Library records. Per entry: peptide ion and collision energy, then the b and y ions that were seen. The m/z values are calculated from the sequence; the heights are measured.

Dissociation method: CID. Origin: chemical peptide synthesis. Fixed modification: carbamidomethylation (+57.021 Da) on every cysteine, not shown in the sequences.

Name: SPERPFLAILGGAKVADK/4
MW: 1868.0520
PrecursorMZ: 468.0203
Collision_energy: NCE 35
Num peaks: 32
147.1128 2 y1+
185.0921 9 b2+
314.1347 2 b3+
344.7030 2 y7++
348.2133 4 y11+++
357.6821 7 b6++
373.2138 12 y8++
385.9081 4 y12+++
414.2242 20 b7++
429.7558 29 y9++
432.2453 4 y4+
449.7427 38 b8++
486.2979 14 y10++
506.2847 7 b9++
519.3155 20 y15+++
521.8164 41 y11++
560.3402 2 y5+
562.3297 48 y16+++
562.8268 100 b10++
574.9894 4 b17+++
578.3585 14 y12++
591.3375 5 b11++
594.6806 73 y17+++
651.8926 4 y13++
688.3988 2 y7+
700.4190 4 y14++
714.3569 7 b6+
745.4203 9 y8+
827.4410 5 b7+
858.5043 4 y9+
898.4781 5 b8+
1011.5622 2 b9+

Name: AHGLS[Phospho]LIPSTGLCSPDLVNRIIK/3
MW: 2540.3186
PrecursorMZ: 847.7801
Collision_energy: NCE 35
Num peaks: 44
260.1969 2 y2+
266.1248 4 b3+
379.2088 6 b4+
428.2924 11 y7++
485.8058 1 y8++
529.3820 1 y4+
534.3322 5 y9++
546.2072 1 b5+
557.7682 2 b11++
577.8482 3 y10++
614.3103 2 b12++
643.4250 6 y5+
657.8635 2 y11++
659.2913 4 b6+
694.3256 2 b13++
714.4056 2 y12++
737.8416 9 b14++
742.4934 6 y6+
772.3753 23 b7+
786.3680 3 b15++
793.4402 4 y14++
836.9562 100 y15++
855.5775 6 y7+
869.4281 5 b8+
885.4825 67 y16++
900.4235 1 b17++
942.0246 37 y17++
949.9577 1 b18++
956.4601 3 b9+
970.6044 1 y8+
998.5666 27 y18++
1006.9792 2 b19++
1057.5078 2 b10+
1067.6571 7 y9+
1082.0658 12 y19++
1085.0298 2 b20++
1114.5293 4 b11+
1138.6078 5 y20++
1141.5718 4 b21++
1154.6892 5 y10+
1167.1185 50 y21++
1198.1138 6 b22++
1314.7198 2 y11+
1484.8253 4 y13+

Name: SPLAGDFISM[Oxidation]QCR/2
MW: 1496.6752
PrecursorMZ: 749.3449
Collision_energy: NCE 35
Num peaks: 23
298.1761 12 b3+
335.1496 7 y2+
369.2133 15 b4+
426.2347 5 b5+
463.2082 14 y3+
541.2617 17 b6+
600.7604 4 y10++
610.2436 17 y4+
657.3025 18 y11++
688.3301 16 b7+
697.2756 100 y5+
705.8289 13 y12++
801.4141 41 b8+
810.3597 37 y6+
888.4462 8 b9+
957.4281 36 y7+
1035.4816 7 b10+
1072.4551 20 y8+
1129.4764 73 y9+
1163.5402 5 b11+
1200.5135 33 y10+
1313.5977 6 y11+
1323.5708 4 b12+

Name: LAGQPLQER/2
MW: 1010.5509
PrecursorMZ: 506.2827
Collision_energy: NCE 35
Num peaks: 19
175.1190 1 y1+
185.1284 10 b2+
242.1499 2 b3+
304.1616 3 y2+
321.6821 6 y5++
370.2085 25 b4+
385.7114 2 y6++
414.2221 13 y7++
432.2201 4 y3+
449.7407 6 y8++
467.2613 2 b5+
545.3042 2 y4+
580.3453 5 b6+
642.3569 100 y5+
708.4039 2 b7+
770.4155 2 y6+
827.4370 19 y7+
837.4465 2 b8+
898.4741 2 y8+

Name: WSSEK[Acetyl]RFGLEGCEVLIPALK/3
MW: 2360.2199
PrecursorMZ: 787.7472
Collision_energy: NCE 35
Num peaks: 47
260.1969 5 y2+
274.1186 5 b2+
327.7311 4 y6++
331.2340 2 y3+
377.2653 2 y7++
428.2867 74 y4+
441.7866 3 y8++
482.2378 2 b7++
490.1932 2 b4+
510.7485 3 b8++
521.8019 6 y9++
541.3708 25 y5+
550.3126 3 y10++
567.2905 5 b9++
614.8339 7 y11++
631.8118 17 b10++
654.4549 61 y6+
660.2988 12 b5+
671.3760 4 y12++
699.8867 10 y13++
740.3379 15 b12++
753.5233 41 y7+
773.4209 13 y14++
804.8592 23 b13++
816.3999 11 b6+
851.4714 25 y15++
854.3934 38 b14++
882.5659 27 y8+
910.9354 37 b15++
936.5242 27 y16++
963.4683 29 b7+
967.4775 49 b16++
1001.0455 12 y17++
1016.0038 5 b17++
1020.4897 5 b8+
1042.5966 15 y9+
1044.5615 100 y18++
1051.5225 8 b18++
1088.0775 38 y19++
1099.6180 34 y10+
1108.0645 13 b19++
1133.5739 21 b9+
1228.6606 10 y11+
1262.6165 6 b10+
1319.6378 2 b11+
1341.7446 1 y12+
1398.7661 1 y13+

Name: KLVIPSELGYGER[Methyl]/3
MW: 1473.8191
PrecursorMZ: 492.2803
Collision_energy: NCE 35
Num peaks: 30
171.1310 2 b3++
189.1346 2 y1+
269.6346 16 y4++
276.1994 2 b5++
298.1454 15 y5++
318.1772 6 y2+
319.7154 3 b6++
341.2547 6 b3+
354.6874 31 y6++
375.1987 87 y3+
384.2367 10 b7++
419.2087 2 y7++
440.7787 98 b8++
454.3388 46 b4+
469.2895 100 b9++
511.2511 35 y9++
538.2620 61 y4+
551.3915 63 b5+
567.7931 7 y10++
579.3319 7 b11++
595.2834 98 y5+
617.3273 1 y11++
638.4236 3 b6+
643.8531 3 b12++
673.8694 3 y12++
708.3675 11 y6+
767.4662 46 b7+
837.4101 1 y7+
880.5502 9 b8+
937.5717 8 b9+

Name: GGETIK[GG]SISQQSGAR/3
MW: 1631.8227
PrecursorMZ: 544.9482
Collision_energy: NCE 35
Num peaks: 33
175.1190 2 y1+
244.0928 4 b3+
246.1561 2 y2+
259.6377 7 y5++
303.1775 12 y3+
323.6670 11 y6++
345.1405 7 b4+
367.1830 28 y7++
390.2096 28 y4+
423.7250 14 y8++
450.7429 9 b8++
458.2245 42 b5+
467.2411 46 y9++
494.2589 4 b9++
518.2681 34 y5+
558.2882 5 b10++
588.3100 100 y10++
622.3175 8 b11++
644.8521 23 y11++
646.3267 14 y6+
665.8335 8 b12++
694.3442 1 b13++
695.3759 37 y12++
700.3624 23 b6+
729.8628 2 b14++
733.3588 29 y7+
759.8972 4 y13++
787.3945 8 b7+
788.4079 3 y14++
846.4428 2 y8+
900.4785 10 b8+
933.4749 5 y9+
987.5106 4 b9+

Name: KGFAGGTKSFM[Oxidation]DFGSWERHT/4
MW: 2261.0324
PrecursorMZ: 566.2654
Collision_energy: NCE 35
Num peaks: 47
207.1164 3 y3++
257.1244 1 y2+
333.1921 1 b3+
364.6774 5 y5++
404.2292 2 b4+
408.1934 6 y6++
413.2256 4 y3+
427.8488 2 y10+++
436.7041 5 y7++
461.2507 1 b5+
464.2202 1 b13+++
476.8716 3 y11+++
483.2273 2 b14+++
491.2613 3 b10++
505.8822 2 y12+++
510.2383 27 y8++
512.2380 2 b15+++
518.2722 2 b6+
542.2681 17 y4+
548.5806 9 y13+++
582.2631 3 y14+++
601.2703 3 y15+++
617.2786 2 b17+++
619.3198 5 b7+
620.2774 11 y16+++
622.2924 22 b12++
641.2695 7 y10++
643.9565 11 y17+++
669.3124 8 b18+++
692.9792 8 y18+++
695.8267 3 b13++
711.9864 100 y19+++
714.9987 38 b19+++
724.3373 6 b14++
728.3475 8 y5+
747.4148 5 b8+
758.3197 14 y12++
767.8534 6 b15++
815.3795 4 y6+
822.3672 1 y13++
872.4009 7 y7+
901.4017 1 y15++
925.4143 3 b17++
929.9125 4 y16++
965.4310 4 y17++
1003.4649 1 b18++
1019.4694 1 y8+